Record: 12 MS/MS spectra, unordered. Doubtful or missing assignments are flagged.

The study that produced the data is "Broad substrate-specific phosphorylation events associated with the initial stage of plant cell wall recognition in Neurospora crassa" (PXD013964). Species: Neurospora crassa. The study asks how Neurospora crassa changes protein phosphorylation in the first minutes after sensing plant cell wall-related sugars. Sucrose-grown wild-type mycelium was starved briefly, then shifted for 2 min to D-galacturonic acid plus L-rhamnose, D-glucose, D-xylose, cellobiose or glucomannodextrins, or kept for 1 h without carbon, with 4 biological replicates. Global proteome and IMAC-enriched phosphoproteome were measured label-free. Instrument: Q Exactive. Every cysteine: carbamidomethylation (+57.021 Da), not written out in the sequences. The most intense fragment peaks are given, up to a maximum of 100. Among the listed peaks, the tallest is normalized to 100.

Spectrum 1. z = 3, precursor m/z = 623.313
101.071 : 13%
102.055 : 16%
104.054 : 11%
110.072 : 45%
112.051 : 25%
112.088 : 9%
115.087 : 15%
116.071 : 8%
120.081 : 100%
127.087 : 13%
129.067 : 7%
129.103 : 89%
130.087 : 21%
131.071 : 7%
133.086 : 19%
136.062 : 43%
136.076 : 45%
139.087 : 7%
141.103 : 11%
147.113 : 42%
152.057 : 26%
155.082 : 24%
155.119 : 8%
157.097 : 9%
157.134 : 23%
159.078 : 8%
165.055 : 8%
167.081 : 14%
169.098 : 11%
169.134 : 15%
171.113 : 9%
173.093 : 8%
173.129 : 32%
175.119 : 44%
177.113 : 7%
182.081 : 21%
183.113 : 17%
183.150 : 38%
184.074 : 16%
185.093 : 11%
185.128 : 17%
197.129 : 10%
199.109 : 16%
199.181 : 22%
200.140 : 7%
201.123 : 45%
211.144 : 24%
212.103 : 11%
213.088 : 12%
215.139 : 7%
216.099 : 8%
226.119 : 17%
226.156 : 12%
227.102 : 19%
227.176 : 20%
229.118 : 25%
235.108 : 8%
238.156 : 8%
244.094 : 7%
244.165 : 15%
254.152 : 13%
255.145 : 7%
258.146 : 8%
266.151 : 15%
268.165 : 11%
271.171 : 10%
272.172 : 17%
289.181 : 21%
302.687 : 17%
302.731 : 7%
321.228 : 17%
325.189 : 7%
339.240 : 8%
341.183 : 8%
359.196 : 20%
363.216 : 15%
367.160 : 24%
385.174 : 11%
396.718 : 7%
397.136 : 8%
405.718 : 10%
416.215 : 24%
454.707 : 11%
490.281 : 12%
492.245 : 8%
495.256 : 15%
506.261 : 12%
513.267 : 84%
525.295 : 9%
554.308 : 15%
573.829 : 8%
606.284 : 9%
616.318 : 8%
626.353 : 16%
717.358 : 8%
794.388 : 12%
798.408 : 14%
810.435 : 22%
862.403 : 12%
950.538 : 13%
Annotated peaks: 147.11 y1 +K; 359.20 y3 +PD; 416.22 y4 +G; 513.27 y5 +P; 626.35 y6 +L; 950.54 y10; 525.30 y11++ +V; 573.83 y12++ +P; 201.12 b2 +LS; 129.10 y1-H2O; 130.09 y1-NH3; 341.18 y3-H2O; 495.26 y5-H2O; 183.11 b2-H2O; 254.15 b3-H2O; 173.13 a2; 244.17 a3; 212.10 internal-GGP; 216.10 internal-SAG; 226.12 internal-AGP; 268.17 internal-GPL; 325.19 internal-GGPL; 367.16 internal-PGPD; 102.06 E immonium
First choice: LSAGPES(ph)PVGGPLLPGPDK
Certainty: very high

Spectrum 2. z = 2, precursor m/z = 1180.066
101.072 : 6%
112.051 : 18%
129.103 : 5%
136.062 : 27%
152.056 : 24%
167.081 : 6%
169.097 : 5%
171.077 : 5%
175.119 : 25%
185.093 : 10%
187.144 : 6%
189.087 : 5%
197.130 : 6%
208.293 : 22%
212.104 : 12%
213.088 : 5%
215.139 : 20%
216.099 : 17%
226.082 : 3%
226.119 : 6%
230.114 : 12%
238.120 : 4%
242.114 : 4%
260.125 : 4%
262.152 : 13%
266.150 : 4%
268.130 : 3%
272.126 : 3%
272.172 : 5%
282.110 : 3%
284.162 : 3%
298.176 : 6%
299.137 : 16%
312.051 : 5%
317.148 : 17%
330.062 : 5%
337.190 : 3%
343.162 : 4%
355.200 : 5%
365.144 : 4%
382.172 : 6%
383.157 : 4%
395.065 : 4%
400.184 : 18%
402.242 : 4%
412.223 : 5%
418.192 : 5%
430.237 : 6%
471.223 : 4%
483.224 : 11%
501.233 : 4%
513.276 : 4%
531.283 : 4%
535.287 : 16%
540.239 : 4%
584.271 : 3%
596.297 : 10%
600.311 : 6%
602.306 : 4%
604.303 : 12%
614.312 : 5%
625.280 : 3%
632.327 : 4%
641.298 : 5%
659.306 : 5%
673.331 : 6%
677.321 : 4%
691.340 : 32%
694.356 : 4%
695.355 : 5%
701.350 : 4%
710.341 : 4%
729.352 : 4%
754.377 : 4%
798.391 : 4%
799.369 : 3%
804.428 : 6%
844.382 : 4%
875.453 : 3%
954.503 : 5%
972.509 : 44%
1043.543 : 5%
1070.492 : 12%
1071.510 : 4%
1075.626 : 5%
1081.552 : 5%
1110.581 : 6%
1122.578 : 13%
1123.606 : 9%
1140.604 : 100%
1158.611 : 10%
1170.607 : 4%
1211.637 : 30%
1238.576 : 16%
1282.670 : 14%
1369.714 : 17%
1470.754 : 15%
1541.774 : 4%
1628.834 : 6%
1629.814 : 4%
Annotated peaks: none
First choice: no peptide assigned

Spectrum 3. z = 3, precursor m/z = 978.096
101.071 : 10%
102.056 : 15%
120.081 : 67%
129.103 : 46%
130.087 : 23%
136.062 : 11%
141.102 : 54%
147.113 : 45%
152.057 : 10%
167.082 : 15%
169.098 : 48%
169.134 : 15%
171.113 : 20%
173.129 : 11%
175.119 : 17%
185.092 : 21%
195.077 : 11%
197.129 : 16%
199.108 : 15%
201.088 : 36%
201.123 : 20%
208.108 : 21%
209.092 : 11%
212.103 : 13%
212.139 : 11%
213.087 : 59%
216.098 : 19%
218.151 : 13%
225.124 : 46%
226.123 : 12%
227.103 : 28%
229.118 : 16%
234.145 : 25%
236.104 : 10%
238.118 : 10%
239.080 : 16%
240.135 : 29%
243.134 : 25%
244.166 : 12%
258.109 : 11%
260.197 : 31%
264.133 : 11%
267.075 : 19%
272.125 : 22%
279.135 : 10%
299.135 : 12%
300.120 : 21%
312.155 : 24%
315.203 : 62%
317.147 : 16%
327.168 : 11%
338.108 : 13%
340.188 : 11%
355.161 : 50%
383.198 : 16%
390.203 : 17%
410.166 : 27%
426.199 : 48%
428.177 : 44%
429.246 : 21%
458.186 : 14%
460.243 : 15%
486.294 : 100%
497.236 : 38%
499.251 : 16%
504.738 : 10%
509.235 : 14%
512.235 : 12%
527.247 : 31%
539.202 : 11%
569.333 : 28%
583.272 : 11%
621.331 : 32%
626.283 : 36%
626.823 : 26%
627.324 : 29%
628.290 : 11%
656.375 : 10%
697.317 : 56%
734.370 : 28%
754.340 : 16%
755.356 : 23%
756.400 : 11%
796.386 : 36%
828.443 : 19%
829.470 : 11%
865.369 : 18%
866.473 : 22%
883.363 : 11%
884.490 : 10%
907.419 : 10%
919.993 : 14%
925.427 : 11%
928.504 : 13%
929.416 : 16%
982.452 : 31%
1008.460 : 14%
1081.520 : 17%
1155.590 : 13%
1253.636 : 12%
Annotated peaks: none
First choice: not identified

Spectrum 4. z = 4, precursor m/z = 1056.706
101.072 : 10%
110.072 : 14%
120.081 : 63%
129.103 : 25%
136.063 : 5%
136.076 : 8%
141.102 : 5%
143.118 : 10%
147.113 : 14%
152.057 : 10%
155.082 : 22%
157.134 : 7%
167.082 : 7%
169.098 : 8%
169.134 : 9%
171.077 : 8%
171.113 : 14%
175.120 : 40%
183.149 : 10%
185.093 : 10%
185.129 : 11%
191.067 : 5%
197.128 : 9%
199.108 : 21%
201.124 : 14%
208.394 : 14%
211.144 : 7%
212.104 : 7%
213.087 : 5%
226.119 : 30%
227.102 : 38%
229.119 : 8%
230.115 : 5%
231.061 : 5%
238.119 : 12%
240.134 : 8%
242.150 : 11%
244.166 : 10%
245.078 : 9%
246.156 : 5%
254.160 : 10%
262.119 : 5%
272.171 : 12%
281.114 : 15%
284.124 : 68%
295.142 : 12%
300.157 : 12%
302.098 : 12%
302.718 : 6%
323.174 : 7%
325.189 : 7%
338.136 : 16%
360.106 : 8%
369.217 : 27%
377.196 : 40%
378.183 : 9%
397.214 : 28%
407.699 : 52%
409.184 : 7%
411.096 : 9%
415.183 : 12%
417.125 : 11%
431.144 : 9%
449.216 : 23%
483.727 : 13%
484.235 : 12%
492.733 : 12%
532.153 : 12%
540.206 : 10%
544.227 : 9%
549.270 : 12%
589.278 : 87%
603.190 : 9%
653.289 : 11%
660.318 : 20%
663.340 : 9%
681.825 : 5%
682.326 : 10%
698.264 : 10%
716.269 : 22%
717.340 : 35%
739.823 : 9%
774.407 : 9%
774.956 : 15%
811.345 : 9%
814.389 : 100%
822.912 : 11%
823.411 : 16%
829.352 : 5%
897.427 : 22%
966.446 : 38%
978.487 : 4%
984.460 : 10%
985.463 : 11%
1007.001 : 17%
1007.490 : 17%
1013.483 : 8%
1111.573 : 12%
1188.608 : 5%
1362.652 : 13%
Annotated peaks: none
First choice: no confident match

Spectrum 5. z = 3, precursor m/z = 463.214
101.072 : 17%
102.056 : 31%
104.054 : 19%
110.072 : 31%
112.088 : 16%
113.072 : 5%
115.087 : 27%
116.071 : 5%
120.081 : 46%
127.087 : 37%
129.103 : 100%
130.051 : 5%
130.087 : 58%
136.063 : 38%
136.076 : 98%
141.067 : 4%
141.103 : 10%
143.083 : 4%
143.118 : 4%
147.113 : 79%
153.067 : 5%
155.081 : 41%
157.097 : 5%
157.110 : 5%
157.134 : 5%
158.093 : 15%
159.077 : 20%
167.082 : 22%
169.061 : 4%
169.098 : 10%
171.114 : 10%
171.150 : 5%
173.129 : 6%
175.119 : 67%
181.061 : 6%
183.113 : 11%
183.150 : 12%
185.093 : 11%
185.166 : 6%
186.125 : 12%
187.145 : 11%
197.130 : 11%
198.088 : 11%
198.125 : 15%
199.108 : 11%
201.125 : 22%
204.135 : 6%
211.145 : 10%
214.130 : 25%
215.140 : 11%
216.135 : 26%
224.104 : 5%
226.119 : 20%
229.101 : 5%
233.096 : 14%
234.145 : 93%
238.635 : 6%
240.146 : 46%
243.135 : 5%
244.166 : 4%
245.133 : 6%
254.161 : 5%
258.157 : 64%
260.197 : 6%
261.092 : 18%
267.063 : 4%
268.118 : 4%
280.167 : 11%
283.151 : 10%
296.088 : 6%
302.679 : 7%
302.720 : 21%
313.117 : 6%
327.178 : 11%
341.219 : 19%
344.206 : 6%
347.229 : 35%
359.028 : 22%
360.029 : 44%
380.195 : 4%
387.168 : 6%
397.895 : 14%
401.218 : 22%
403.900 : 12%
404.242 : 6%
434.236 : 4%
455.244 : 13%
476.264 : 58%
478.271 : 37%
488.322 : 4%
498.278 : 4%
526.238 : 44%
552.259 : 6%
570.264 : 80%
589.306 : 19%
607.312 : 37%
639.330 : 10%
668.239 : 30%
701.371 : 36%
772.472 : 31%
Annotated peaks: 147.11 y1 +K; 234.15 y2 +S; 347.23 y3 +L; 478.27 y4 +M; 607.31 y5 +E; 258.16 b2 +RT; 668.24 b5 +S(ph)QD; 129.10 y1-H2O; 130.09 y1-NH3; 216.14 y2-H2O; 589.31 y5-H2O; 240.15 b2-H2O; 327.18 b3-H3PO4; 570.26 b5-H3PO4; 101.07 Q immonium; 102.06 E immonium; 104.05 M immonium; 112.09 R-NH3 immonium
First choice: RTS(ph)QDLEMLSK
Certainty: high
Close rivals: RT(ph)SQDLEMLSK - very low
Localization is not certain.

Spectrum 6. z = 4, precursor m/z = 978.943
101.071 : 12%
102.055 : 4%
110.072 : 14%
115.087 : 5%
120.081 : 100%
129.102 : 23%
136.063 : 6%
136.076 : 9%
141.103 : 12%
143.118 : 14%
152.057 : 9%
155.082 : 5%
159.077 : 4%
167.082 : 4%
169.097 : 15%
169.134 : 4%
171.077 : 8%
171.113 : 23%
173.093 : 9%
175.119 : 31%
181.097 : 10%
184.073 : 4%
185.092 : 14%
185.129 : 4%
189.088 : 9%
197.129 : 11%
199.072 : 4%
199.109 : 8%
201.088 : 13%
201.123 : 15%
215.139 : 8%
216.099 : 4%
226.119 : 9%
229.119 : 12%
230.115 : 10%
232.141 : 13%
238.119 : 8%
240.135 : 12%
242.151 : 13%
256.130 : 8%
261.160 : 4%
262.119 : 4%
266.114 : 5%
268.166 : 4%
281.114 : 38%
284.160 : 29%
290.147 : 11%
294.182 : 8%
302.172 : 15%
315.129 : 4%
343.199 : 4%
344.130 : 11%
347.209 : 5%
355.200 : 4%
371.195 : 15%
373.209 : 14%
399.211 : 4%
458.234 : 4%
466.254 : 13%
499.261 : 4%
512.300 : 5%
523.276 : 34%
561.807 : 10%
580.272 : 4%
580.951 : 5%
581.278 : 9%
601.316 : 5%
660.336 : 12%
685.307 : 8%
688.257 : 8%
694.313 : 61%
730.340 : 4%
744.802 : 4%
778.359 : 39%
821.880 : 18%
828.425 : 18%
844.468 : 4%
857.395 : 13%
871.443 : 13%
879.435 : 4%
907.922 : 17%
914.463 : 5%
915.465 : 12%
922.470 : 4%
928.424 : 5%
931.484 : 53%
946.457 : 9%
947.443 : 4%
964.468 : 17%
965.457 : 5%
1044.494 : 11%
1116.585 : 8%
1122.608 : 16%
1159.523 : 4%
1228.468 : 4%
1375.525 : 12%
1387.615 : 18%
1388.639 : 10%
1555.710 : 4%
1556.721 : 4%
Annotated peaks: none
First choice: unassigned

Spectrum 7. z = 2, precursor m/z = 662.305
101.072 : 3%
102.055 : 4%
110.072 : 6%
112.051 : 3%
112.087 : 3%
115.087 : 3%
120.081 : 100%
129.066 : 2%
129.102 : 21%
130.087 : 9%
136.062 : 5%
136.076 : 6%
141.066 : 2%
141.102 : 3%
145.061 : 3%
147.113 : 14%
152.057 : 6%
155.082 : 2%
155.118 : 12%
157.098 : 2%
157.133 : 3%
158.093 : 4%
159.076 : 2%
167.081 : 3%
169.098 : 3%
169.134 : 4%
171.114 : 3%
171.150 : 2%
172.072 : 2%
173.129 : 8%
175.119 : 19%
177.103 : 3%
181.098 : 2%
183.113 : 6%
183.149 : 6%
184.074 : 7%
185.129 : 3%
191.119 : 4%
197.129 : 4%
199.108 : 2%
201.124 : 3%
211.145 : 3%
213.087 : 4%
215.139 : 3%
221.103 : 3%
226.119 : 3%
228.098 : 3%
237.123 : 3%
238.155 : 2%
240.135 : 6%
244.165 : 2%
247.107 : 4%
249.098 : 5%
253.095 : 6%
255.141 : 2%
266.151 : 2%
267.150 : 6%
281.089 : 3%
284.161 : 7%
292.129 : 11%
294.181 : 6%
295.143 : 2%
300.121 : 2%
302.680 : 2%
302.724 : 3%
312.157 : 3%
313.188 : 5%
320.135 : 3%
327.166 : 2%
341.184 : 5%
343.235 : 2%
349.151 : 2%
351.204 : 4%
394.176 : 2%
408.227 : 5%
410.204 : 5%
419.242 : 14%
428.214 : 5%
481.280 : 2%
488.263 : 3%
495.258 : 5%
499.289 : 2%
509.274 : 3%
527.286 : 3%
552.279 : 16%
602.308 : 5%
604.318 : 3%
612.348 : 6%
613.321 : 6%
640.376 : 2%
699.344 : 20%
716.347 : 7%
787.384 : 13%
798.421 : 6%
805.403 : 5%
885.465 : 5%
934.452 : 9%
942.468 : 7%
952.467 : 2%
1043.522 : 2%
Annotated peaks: 147.11 y1 +K; 294.18 y2 +F; 351.20 y3 +G; 408.23 y4 +G; 495.26 y5 +S; 552.28 y6 +G; 699.34 y7 +F; 798.42 y8 +V; 885.47 y9 +S; 942.47 y10 +G; 1043.52 y11 +T; 281.09 b2 +S(ph)L; 129.10 y1-H2O; 130.09 y1-NH3; 183.11 b2-H3PO4; 284.16 b3-H3PO4; 341.18 b4-H3PO4; 428.21 b5-H3PO4; 527.29 b6-H3PO4; 253.10 a2; 613.32 parent-H3PO4++; 141.07 internal-TG-H2O; 145.06 internal-GS; 159.08 internal-TG; 197.13 internal-LT-H2O; 215.14 internal-LT; 292.13 internal-FGS; 349.15 internal-FGSG; 120.08 F immonium
First choice: S(ph)LTGSVFGSGGFK
Certainty: high
Close rivals: SLT(ph)GSVFGSGGFK - very low
Localization is not certain.

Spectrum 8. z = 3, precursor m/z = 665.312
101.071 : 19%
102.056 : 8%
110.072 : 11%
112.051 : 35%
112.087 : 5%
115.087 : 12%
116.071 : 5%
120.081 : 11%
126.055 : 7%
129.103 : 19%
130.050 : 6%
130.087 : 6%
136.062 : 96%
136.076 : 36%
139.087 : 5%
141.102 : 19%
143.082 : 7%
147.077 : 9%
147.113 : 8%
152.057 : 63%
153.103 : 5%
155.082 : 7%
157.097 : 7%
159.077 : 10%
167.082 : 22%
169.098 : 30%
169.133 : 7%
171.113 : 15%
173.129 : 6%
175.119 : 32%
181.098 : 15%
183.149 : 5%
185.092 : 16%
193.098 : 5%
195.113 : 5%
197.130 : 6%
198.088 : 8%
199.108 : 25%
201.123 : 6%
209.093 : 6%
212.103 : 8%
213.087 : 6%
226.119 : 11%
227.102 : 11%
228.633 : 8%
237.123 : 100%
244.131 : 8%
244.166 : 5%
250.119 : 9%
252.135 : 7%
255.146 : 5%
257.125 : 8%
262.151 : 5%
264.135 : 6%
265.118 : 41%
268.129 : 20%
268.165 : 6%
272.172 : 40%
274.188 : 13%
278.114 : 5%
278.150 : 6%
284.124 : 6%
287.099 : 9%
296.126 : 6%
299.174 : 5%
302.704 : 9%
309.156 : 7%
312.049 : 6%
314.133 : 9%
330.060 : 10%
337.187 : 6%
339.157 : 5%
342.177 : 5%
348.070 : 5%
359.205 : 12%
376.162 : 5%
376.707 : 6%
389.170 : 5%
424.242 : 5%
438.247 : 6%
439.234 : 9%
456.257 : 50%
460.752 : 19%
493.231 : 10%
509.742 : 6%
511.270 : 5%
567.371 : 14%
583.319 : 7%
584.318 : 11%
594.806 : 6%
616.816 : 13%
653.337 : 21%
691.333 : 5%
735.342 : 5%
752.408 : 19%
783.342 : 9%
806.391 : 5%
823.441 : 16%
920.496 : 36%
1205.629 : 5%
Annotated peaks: 175.12 y1 +R; 262.15 y2 +S; 359.21 y3 +P; 456.26 y4 +P; 228.63 y4++; 584.32 y5 +Q; 376.16 y6++ +S(ph); 509.74 y9++ +PAV; 265.12 b2 +TY; 493.23 b4 +ID; 691.33 b6 +PT; 342.18 y3-NH3; 438.25 y4-H2O; 439.23 y4-NH3; 653.34 y6-H3PO4; 752.41 y7-H3PO4; 376.71 y7-H3PO4++; 823.44 y8-H3PO4; 920.50 y9-H3PO4; 460.75 y9-H3PO4++; 511.27 y10-H3PO4++; 1205.63 y12-H3PO4; 237.12 a2; 268.17 internal-PAV; 296.13 internal-DPT-H2O; 314.13 internal-DPT; 101.07 Q immonium; 112.09 R-NH3 immonium; 136.08 Y immonium
First choice: TYIDPTPSTPAVS(ph)QPPSR
Certainty: very high

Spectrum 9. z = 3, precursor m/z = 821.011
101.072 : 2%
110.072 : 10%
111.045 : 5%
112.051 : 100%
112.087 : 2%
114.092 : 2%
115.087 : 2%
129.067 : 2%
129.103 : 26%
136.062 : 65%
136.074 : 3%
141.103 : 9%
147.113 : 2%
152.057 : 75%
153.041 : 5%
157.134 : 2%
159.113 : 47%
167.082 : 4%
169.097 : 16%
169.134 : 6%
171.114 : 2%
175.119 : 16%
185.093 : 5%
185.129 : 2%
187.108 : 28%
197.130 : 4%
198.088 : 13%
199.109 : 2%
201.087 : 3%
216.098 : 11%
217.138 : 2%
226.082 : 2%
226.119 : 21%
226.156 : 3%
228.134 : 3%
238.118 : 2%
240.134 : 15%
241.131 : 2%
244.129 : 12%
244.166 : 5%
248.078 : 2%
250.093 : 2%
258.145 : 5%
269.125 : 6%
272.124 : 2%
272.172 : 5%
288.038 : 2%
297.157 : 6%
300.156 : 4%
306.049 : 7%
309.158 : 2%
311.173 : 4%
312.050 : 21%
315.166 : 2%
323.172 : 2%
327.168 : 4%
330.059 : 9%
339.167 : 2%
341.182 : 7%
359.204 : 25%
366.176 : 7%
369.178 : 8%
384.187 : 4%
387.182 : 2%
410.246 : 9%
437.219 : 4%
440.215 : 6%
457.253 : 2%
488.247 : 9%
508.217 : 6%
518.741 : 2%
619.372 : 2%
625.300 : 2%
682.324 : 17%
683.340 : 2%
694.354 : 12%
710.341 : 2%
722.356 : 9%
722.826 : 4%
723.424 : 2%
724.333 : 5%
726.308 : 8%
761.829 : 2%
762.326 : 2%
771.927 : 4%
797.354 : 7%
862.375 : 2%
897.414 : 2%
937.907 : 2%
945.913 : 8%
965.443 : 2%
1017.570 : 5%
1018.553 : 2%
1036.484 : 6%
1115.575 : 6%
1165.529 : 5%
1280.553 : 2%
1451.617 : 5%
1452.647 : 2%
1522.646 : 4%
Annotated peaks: 175.12 y1 +R; 359.20 y3 +PS; 488.25 y4 +E; 625.30 y5 +H; 682.32 y6 +G; 797.35 y7 +D; 187.11 b2 +SV; 258.15 b3 +A; 315.17 b4 +G; 965.44 y9-H3PO4; 1036.48 y10-H3PO4; 518.74 y10-H3PO4++; 1165.53 y11-H3PO4; 1280.55 y12-H3PO4; 1451.62 y14-H3PO4; 726.31 y14-H3PO4++; 1522.65 y15-H3PO4; 761.83 y15-H3PO4++; 945.91 y19-H3PO4++; 169.10 b2-H2O; 240.13 b3-H2O; 297.16 b4-H2O; 384.19 b5-H2O; 694.35 b9-H2O; 159.11 a2; 198.09 internal-AGS-H2O; 216.10 internal-AGS; 228.13 internal-VAG; 272.12 internal-AAE; 311.17 internal-APAA; 327.17 internal-SAPA; 369.18 internal-PAAE; 440.22 internal-PAAEA; 110.07 H immonium; 112.09 R-NH3 immonium; 683.34 y6 isotope; 762.33 y15-H3PO4++ isotope
First choice: SVAGSAPAAEAGNDEAS(ph)VDGHEPSR
Certainty: very high

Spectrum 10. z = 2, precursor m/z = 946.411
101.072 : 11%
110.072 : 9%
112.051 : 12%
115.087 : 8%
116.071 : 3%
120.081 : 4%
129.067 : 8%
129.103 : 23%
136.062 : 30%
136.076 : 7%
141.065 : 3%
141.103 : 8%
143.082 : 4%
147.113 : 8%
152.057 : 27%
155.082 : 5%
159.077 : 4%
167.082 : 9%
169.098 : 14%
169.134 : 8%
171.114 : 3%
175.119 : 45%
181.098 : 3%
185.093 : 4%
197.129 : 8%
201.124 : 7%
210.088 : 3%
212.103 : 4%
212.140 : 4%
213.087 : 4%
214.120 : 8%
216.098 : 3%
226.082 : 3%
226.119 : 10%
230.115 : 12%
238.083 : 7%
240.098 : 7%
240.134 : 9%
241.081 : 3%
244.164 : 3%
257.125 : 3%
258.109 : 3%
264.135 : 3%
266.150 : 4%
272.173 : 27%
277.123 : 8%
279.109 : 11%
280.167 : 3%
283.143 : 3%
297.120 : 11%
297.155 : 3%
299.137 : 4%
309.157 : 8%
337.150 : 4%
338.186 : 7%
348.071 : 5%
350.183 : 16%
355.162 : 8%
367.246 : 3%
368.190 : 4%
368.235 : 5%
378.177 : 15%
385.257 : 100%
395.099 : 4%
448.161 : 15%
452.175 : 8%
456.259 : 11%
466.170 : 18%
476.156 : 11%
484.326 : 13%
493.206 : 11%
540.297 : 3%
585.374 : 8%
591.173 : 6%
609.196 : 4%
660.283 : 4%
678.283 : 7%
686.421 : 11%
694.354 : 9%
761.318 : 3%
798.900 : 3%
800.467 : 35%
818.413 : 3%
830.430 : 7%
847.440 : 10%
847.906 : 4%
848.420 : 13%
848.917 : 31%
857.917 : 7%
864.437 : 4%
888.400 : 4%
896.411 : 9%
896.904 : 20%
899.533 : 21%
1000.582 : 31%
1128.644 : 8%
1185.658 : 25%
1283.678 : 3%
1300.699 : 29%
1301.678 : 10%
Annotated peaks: 175.12 y1 +R; 385.26 y3 +PI; 484.33 y4 +V; 585.37 y5 +T; 686.42 y6 +T; 800.47 y7 +N; 899.53 y8 +V; 1000.58 y9 +T; 1128.64 y10 +Q; 1185.66 y11 +G; 1300.70 y12 +D; 367.25 y3-H2O; 368.24 y3-NH3; 395.10 b4-H3PO4; 609.20 b6-H3PO4; 101.07 Q immonium
First choice: S(ph)ST(ph)GVDGQTVNTTVPIR
Certainty: very low
Close rivals: S(ph)S(ph)TGVDGQTVNTTVPIR - very low; SS(ph)T(ph)GVDGQTVNTTVPIR - very low
Localization is not certain.

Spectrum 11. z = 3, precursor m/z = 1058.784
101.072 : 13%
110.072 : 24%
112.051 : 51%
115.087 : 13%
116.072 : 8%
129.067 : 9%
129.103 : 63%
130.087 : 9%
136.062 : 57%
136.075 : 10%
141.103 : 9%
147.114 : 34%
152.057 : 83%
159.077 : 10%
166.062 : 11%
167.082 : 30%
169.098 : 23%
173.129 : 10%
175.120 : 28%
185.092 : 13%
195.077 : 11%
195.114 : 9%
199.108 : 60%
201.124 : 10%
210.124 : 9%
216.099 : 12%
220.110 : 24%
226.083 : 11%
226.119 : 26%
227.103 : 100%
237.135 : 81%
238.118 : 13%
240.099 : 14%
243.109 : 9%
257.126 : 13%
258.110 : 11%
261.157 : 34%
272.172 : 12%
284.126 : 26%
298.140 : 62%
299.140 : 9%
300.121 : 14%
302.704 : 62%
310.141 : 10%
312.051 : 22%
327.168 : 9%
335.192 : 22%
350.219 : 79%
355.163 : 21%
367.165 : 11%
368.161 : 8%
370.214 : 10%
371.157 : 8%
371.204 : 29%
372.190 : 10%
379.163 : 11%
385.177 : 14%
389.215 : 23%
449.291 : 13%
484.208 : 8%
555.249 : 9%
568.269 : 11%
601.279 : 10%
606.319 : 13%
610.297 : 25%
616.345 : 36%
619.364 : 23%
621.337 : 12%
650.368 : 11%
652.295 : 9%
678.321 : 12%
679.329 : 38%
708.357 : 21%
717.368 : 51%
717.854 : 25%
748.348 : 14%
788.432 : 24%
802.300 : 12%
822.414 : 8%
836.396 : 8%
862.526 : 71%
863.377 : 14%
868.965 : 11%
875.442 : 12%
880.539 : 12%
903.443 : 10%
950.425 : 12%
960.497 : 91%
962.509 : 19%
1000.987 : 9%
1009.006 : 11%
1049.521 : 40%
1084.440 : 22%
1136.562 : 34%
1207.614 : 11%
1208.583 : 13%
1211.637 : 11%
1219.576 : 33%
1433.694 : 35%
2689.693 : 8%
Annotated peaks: none
First choice: unassigned

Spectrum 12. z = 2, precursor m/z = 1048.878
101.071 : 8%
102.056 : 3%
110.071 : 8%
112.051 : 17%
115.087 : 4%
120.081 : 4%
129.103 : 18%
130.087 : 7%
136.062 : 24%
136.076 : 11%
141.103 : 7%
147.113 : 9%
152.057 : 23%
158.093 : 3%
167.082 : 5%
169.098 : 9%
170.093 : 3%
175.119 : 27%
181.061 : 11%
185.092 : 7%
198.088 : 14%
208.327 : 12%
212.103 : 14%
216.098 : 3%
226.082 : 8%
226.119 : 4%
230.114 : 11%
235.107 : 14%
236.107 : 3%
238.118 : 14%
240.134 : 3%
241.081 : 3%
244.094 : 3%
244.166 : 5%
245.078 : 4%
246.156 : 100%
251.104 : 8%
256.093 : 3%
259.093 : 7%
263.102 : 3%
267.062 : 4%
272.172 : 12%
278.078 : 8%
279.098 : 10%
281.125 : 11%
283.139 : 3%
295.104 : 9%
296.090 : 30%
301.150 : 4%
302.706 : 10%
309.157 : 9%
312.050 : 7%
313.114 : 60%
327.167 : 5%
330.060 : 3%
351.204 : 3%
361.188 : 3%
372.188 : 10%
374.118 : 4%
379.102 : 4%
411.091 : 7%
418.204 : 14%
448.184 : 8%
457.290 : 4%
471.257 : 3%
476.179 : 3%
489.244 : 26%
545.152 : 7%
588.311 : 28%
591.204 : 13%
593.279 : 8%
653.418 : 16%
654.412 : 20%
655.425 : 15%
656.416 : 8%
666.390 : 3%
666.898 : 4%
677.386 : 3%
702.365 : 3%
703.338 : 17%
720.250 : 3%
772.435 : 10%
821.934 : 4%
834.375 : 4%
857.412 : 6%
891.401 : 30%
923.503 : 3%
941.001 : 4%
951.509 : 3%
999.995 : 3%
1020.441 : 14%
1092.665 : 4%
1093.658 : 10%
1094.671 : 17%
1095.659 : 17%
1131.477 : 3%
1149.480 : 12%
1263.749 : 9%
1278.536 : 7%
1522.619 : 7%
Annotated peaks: none
First choice: unknown